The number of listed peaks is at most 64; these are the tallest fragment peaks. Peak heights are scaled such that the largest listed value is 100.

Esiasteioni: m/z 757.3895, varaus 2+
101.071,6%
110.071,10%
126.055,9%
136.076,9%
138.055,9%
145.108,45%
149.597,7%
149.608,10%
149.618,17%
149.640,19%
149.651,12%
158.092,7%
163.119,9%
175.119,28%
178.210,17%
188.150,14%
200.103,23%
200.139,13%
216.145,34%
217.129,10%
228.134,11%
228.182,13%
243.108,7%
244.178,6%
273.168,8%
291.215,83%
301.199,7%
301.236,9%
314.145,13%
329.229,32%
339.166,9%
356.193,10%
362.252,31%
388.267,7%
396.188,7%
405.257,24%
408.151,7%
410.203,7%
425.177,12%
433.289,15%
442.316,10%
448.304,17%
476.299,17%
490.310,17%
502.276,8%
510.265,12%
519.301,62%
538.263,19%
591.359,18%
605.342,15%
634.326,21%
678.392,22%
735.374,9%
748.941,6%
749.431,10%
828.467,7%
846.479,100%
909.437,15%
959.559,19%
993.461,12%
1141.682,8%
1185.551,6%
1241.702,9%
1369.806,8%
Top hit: [iTRAQ4plex]-ALFESSTN[Deamidated]NNK[iTRAQ4plex] [99%]
Modifications: an iTRAQ 4-plex tag on the N-terminus, deamidation on N8 and an iTRAQ 4-plex tag on K11
Monoisotopic mass: 1512.7664 Da
Intensity explained: 38%
Bonds covered: 9 of 10
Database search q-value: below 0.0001
Taxon: Mus musculus
Ion assignments:
ion	m/z
y1	291.215
y2	405.257
y3	519.301
y4	634.326
y5	735.374
y7	909.437
y9	1185.551
b1	216.145
b2	329.229
b3	476.299
b4	605.342
y3-NH3	502.276
a1	188.150
a2	301.236
a3	448.304
tag ion	145.108

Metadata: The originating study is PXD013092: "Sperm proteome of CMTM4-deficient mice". The sample under study is from Mus musculus. Conditions of this sample: material: sperm; itraq mix: Cmtm4 knockout and wild type. Digest: trypsin. Mass spectrometer: Q Exactive.